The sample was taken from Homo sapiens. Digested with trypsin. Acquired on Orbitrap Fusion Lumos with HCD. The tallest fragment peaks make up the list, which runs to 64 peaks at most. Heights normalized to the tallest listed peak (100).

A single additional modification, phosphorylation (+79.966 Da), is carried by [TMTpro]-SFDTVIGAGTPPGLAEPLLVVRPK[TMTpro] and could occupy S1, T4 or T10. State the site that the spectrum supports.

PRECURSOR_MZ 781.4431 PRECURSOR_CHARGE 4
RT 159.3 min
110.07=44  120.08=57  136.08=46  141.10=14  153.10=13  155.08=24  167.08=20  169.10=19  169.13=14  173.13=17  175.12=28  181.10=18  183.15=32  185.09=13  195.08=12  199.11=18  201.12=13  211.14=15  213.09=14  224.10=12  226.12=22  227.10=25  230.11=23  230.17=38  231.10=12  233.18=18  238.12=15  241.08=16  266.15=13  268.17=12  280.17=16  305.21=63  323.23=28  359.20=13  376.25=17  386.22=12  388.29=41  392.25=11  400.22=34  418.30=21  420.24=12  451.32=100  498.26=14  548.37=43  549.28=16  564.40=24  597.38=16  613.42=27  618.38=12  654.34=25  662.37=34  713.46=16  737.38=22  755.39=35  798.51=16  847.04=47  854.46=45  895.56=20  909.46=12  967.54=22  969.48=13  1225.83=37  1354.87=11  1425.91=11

Modification at T10 explains b4 at 755.39, b5 at 854.46 and b6 at 967.54; modification at T4 does not. The observation of b3 at 654.34, b4 at 755.39 and b5 at 854.46 is consistent with T10 and inconsistent with S1. Site assignment: T10 ([TMTpro]-SFDTVIGAGT[Phospho]PPGLAEPLLVVRPK[TMTpro]).

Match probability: 0.99
Ion assignments: {"imm. F": 120.08, "PGL internal": 268.17, "whole tag": 305.21, "b1": 392.25, "y1": 451.32, "y2": 548.37, "y14³⁺": 597.38, "y8²⁺": 613.42, "b3": 654.34, "y10²⁺": 713.46, "b4-H2O": 737.38, "b4": 755.39, "y12²⁺": 798.51, "y13²⁺": 847.04, "b5": 854.46, "y14²⁺": 895.56, "b6": 967.54, "y8": 1225.83, "y9": 1354.87, "y10": 1425.91}